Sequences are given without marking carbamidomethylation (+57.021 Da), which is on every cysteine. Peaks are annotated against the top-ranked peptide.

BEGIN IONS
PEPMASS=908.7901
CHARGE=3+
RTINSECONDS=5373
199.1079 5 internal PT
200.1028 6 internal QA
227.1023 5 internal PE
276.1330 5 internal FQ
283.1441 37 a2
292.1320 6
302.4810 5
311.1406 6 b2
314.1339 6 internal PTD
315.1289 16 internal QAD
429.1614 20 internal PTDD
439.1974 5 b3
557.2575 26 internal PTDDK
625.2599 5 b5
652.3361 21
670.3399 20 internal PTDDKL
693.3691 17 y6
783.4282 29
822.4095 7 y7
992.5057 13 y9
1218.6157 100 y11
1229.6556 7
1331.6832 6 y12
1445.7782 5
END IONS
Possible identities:
* YFQADVPTDDKLIPEGIEGQVAYR (probable, 90%)
Modified residues: none | Elemental formula: C123H186N30O40 | Calculated monoisotopic mass: 2723.3443 Da | Error: +1.5 ppm | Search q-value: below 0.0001 | Residues whose order the peaks leave open: Y1-F2, A4-D5, V6-L12, P14-E15, G16-I17, G19-R24

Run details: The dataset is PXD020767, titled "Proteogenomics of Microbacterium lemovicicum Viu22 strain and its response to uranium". This sample is of Microbacterium sp. LEw-1055 origin. Sample conditions: strain: Viu22. The sample was digested using trypsin. The peptides were measured on Q Exactive HF.